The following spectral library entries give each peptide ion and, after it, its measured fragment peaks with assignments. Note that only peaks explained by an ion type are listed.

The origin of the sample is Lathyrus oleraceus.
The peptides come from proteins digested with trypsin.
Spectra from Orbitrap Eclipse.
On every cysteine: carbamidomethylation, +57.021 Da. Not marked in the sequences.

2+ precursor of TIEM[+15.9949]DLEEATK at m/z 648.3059
129.102 42 y1-H2O
147.113 55 y1
187.144 999 a2
215.139 147 b2
243.135 32 internal IE
248.162 65 y2
319.199 95 y3
430.229 28 y4-H2O
448.243 109 y4
541.242 28 y9^2+
577.286 118 y5
690.371 95 y6
701.325 24 b6-H2O
805.399 205 y7
888.436 72 y8-CH4SO
952.437 138 y8
1017.482 286 y9-CH4SO
1063.473 82 y9-H2O
1081.481 384 y9
Probability correct: 0.99